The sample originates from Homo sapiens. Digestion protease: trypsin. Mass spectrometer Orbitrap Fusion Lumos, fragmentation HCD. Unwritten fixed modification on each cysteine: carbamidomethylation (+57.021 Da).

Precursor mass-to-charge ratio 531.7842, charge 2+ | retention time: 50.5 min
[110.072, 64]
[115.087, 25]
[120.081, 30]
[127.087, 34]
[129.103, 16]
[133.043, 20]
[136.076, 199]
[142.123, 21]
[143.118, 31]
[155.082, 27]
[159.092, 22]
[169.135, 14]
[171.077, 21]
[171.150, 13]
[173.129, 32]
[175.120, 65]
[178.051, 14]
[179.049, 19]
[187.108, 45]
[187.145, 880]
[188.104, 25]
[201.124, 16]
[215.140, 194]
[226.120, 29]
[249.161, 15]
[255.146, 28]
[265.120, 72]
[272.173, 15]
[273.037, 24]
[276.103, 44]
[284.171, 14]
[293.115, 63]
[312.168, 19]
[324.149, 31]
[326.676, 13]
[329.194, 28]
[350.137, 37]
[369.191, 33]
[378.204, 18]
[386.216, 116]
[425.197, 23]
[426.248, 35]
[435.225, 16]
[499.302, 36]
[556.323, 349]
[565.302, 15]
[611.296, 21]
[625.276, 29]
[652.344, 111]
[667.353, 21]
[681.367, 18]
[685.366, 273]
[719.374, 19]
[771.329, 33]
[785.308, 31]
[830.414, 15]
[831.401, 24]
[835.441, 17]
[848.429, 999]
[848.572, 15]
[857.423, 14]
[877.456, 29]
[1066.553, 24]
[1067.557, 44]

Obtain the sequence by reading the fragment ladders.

For the precursor at m/z 531.7842 in charge state 2+, the neutral mass is 1061.554 Da.

Series: y; read from: C-terminus; start: water plus a proton (19.018):
y1 175.120: +156.102 = R
y2 272.173: +97.053 = P
y3 329.194: +57.021 = G
y4 386.216: +57.022 = G
y5 499.302: +113.086 = L/I
y6 556.323: +57.021 = G
y7 685.366: +129.043 = E
y8 848.429: +163.063 = Y
Whole peptide (MH+) minus the last y ion: 214.13 = perhaps L/I + T (order unknown)

b series, N-terminal residue first, counted from a proton (1.007):
b2 215.140: +214.133 = perhaps L/I + T (order unknown)
b3 378.204: +163.064 = Y

These singly charged ions give only part of the sequence: [214.133]YEGLGGPR. I and L are not distinguished.

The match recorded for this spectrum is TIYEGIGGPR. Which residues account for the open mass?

Gap 214.133 -> TI (214.132)
The whole peptide comes to 1061.551 Da, against 1061.554 measured.

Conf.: 99%
Identified fragments: y1 (175.120), y2 (272.173), y3 (329.194), y4 (386.216), y5 (499.302), y6 (556.323), y7 (685.366), y8 (848.429), b2 (215.140), b3 (378.204), y2-NH3 (255.146), y3-NH3 (312.168), y4-NH3 (369.191), y7-H2O (667.353), y8-H2O (830.414), y8-NH3 (831.401), a2 (187.145), int(GP-CO) (127.087), int(GP) (155.082), int(YE-CO) (265.120), int(YE) (293.115), int(YEG) (350.137), Imm-Y (136.076)